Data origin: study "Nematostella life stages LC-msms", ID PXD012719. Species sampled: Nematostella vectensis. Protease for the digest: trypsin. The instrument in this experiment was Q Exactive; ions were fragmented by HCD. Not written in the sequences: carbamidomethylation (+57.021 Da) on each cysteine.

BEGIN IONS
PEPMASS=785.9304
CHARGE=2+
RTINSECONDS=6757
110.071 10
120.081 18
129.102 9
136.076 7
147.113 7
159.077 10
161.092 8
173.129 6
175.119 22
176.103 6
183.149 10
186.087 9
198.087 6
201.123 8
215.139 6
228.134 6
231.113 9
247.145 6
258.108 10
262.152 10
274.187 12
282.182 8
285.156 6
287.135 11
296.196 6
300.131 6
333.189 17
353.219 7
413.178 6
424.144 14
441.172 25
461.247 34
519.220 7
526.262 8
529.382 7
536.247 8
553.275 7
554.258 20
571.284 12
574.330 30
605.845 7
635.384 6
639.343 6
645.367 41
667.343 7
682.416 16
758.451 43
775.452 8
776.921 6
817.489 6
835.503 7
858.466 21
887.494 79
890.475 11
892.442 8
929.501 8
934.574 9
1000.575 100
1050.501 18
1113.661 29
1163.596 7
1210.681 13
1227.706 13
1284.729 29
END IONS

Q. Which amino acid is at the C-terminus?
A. R, that is, arginine.

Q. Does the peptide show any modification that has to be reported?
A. No, none to report.

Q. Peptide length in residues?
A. The peptide is 15 residues long.

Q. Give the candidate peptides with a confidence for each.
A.
* TGQGNLLELAIQASR	99%

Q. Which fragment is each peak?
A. 1000.575: y9; 887.494: y8; 758.451: y7; 645.367: y6; 461.247: y4; 574.330: y5; 1284.729: y12; 1113.661: y10; 441.172: b5-NH3; 175.119: y1; 554.258: b6-NH3; 333.189: y3; 1227.706: y11; 1210.681: y11-NH3; 571.284: b6; 287.135: b3; 159.077: b2; 262.152: y2; 186.087: int GQ; 605.845: y11-NH3²⁺; 667.343: b7-NH3; 553.275: b6-H2O; 285.156: int GNL; 776.921: prec-H2O²⁺; 228.134: int NL; 300.131: int QGN

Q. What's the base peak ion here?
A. The ion y9 accounts for m/z 1000.575: the last 9 residues (LELAIQASR), charge 1+.

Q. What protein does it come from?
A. methylmalonyl-CoA mutase (NEMVEDRAFT_v1g238314, A7RHJ6), residues 590 to 604.

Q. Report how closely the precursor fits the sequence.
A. Computed m/z 785.9310, giving -0.8 ppm error.